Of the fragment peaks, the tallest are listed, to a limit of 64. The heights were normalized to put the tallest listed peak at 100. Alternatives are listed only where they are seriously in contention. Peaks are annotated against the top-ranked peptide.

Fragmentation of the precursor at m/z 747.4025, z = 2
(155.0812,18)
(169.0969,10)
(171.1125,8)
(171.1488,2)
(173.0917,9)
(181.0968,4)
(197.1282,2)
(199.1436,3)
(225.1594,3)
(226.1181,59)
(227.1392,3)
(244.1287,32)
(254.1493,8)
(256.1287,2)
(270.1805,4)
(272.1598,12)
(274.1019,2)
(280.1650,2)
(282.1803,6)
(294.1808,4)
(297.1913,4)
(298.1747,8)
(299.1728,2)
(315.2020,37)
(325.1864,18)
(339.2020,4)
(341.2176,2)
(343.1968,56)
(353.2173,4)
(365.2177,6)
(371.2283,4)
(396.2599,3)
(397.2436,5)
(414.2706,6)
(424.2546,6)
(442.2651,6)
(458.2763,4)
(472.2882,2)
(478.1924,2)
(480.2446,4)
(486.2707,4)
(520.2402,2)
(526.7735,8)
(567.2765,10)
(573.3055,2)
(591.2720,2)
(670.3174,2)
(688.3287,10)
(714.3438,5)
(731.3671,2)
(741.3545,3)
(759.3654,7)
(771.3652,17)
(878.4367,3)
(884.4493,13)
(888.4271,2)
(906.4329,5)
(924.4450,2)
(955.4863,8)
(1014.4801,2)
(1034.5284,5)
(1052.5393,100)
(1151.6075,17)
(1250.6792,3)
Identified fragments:
mz,ion
155.08,b(2)-H2O
169.10,internal PA
171.11,internal AV
171.15,internal VV-CO
173.09,b(2)
197.13,internal VP
199.14,internal VV
226.12,b(3)-H2O
244.13,b(3)
254.15,internal TAV-H2O
270.18,internal AVV
272.16,internal TAV
274.10,internal SDA
282.18,internal PAL
294.18,y(2)
315.20,a(4)
325.19,b(4)-H2O
339.20,internal PALG
343.20,b(4)
365.22,y(3)
371.23,internal TAVV
414.27,a(5)
424.25,b(5)-H2O
442.27,b(5)
480.24,y(4)
486.27,internal PALGF
526.77,y(10)²⁺
567.28,y(5)
573.31,internal PALGFS
714.34,y(6)
771.37,y(7)
884.45,y(8)
955.49,y(9)
1034.53,y(10)-H2O
1052.54,y(10)
1151.61,y(11)
1250.68,y(12)
Best candidate: ATAVVPALGFSDAFK
Confidence in the match: 0.99
Close rivals: none
Modifications: none | Chemical formula: C70H108N16O20 | Error: -1.4 ppm | Matched intensity: 85% | Backbone bonds with an ion: 12 of 14 | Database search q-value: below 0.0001 | Protein: Polysaccharide biosynthesis/export protein (SPO1756, Q5LSL1) | Protein's organism: Ruegeria pomeroyi | Precursor neutral mass: 1492.790 Da | Stretches of unproven order: A1-T2, F14-K15

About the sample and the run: The study's record names Alteromonas macleodii and Ruegeria pomeroyi DSS-3. Conditions of this sample: strain: DSS-3; material: cells; medium: acetate. Digestion protease: trypsin. The mass spectrometer used for acquisition was Orbitrap Fusion.